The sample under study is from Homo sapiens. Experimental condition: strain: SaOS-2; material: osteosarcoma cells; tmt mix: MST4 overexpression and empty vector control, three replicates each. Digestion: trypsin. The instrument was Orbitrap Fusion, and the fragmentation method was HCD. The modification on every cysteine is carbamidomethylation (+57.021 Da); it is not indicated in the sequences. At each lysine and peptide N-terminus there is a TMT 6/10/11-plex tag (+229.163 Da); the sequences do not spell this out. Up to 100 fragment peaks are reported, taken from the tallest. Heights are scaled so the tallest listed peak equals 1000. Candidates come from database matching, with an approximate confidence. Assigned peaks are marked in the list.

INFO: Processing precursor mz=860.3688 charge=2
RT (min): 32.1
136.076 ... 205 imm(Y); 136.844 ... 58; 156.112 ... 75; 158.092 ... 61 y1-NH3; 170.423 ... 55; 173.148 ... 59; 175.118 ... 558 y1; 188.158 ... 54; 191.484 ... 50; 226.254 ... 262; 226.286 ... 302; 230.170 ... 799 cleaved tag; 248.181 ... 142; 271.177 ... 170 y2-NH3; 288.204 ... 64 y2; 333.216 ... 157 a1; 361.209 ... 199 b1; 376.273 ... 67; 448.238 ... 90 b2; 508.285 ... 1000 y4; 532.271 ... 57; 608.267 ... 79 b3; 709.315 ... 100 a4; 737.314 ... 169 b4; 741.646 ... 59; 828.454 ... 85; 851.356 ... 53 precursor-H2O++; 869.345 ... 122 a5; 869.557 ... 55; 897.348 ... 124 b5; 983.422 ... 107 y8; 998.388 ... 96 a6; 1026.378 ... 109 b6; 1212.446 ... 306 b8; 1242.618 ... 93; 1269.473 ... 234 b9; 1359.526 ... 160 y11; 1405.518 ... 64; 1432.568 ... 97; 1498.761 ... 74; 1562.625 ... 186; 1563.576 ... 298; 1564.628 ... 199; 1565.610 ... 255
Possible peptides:
1. MSCECEADGYIR, probability 99%
Calculated monoisotopic mass: 1718.7265 Da | Precursor mass error: -2.0 ppm | Matched intensity: 65% | Bond coverage: 10 of 11 | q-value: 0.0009 | Observed mass: 1718.723 Da | Residues whose order the peaks leave open: A7-D8